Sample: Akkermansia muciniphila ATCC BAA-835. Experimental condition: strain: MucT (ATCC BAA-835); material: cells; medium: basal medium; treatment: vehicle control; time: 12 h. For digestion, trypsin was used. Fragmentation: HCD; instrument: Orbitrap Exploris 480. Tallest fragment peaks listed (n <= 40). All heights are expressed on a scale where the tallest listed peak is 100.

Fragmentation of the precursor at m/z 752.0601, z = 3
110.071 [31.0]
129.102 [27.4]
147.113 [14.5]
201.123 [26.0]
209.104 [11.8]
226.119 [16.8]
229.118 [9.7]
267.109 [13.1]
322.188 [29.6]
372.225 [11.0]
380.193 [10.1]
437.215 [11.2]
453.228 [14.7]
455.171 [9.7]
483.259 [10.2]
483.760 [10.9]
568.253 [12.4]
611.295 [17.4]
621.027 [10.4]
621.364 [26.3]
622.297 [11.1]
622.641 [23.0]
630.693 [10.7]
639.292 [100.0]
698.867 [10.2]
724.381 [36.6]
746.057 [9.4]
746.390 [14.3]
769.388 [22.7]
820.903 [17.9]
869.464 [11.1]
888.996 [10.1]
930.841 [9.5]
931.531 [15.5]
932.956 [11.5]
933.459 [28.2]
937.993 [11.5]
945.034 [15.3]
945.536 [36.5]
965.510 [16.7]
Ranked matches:
1) EHIHILDVPDGERAFYSKK: 45%
2) EHIHLLDVPDGERAFYSKK: 45%
Precursor neutral mass: 2253.158 Da
Fragment assignments for the leading candidate: 110.07 = immonium H | 129.10 = y1-H2O | 147.11 = y1 | 267.11 = b2 | 380.19 = b3 | 698.87 = y12++ | 746.06 = parent-H2O+++ | 746.39 = parent-NH3+++ | 869.46 = y15++ | 937.99 = y16++